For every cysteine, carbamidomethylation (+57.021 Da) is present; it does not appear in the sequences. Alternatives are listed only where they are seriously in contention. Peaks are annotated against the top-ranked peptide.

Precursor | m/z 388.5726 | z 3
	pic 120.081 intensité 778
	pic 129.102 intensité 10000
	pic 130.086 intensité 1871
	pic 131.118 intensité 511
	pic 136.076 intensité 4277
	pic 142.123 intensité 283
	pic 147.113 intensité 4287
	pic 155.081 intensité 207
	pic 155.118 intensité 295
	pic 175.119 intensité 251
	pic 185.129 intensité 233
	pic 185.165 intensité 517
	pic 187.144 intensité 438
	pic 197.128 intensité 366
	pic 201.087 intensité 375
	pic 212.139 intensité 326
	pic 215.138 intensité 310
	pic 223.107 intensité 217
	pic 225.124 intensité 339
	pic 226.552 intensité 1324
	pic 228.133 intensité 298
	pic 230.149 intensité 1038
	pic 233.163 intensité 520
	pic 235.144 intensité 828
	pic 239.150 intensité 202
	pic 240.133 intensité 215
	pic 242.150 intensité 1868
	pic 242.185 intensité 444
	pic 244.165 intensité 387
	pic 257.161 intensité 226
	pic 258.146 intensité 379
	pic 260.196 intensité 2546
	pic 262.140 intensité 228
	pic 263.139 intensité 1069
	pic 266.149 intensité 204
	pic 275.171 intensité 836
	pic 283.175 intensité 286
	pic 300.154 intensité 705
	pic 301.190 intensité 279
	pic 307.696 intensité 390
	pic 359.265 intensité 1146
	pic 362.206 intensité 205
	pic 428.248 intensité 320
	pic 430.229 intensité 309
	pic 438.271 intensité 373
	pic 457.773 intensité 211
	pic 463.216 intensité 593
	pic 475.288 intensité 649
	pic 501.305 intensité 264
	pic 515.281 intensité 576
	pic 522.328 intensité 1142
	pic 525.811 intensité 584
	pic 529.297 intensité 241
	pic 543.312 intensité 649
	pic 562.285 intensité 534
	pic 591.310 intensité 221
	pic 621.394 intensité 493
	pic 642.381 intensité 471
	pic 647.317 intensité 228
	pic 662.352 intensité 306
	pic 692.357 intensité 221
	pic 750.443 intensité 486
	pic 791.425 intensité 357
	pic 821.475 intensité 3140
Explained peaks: 147.113 [y1]; 260.196 [y2]; 359.265 [y3]; 522.328 [y4]; 621.394 [y5]; 750.443 [y6]; 821.475 [y7]; 475.288 [y8 2+]; 525.811 [y9 2+]; 215.138 [b2]; 543.312 [b5]; 642.381 [b6]; 129.102 [y1-H2O]; 130.086 [y1-NH3]; 242.185 [y2-H2O]; 197.128 [b2-H2O]; 187.144 [a2]; 201.087 [int AE]; 212.139 [int TK-H2O]; 230.149 [int TK]; 235.144 [int VY-CO]; 263.139 [int VY]; 300.154 [int AEV]; 362.206 [int VYV]; 428.248 [int KAEV]; 430.229 [int TKAE]; 463.216 [int AEVY]; 136.076 [Imm-Y]
Likeliest peptide: LTKAEVYVLK (confidence 99%)
Error: -0.2 ppm | Bond coverage: 9 of 9 | From protein: Sulfur relay protein TusB/DsrH (Ferpe_0827, H9UBQ0) | Position in protein: 46-55 | Organism: Fervidobacterium pennivorans | Order not fixed by the main ion series: none

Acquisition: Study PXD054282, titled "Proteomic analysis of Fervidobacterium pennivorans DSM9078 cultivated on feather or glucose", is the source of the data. Biological source: Fervidobacterium pennivorans DSM 9078. The peptides result from digestion with trypsin. Mass spectrometer: Orbitrap Exploris 480.